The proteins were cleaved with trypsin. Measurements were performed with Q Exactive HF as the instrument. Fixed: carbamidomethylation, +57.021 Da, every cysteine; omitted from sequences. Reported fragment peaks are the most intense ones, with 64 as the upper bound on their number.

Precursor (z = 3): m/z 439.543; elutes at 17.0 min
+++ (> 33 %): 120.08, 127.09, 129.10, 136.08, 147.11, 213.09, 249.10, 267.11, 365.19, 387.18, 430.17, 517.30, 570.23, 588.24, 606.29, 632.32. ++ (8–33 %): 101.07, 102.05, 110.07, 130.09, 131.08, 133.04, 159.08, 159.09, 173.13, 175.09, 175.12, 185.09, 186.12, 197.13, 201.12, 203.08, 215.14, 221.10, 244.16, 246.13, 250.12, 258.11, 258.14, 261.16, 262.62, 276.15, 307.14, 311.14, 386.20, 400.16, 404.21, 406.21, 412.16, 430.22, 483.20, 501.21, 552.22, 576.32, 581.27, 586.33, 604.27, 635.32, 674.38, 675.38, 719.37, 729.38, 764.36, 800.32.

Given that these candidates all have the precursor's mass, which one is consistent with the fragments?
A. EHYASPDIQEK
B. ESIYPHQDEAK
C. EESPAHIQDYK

Final answer: A, EHYASPDIQEK.

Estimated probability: 0.99
Peak assignments: imm(Q) 101.07, a1 102.05, imm(H) 110.07, y1-H2O 129.10, y1-NH3 130.09, int(AS-CO) 131.08, imm(Y) 136.08, y1 147.11, int(AS) 159.08, int(SP) 185.09, int(PD) 213.09, b2-H2O 249.10, int(QE) 258.11, y2-H2O 258.14, b2 267.11, y2 276.15, y6^2+ 365.19, y3-H2O 386.20, y3-NH3 387.18, y3 404.21, b3-H2O 412.16, b3 430.17, b4-H2O 483.20, b4 501.21, y4 517.30, b5-H2O 570.23, b5 588.24, y5 632.32, y6 729.38, b7 800.32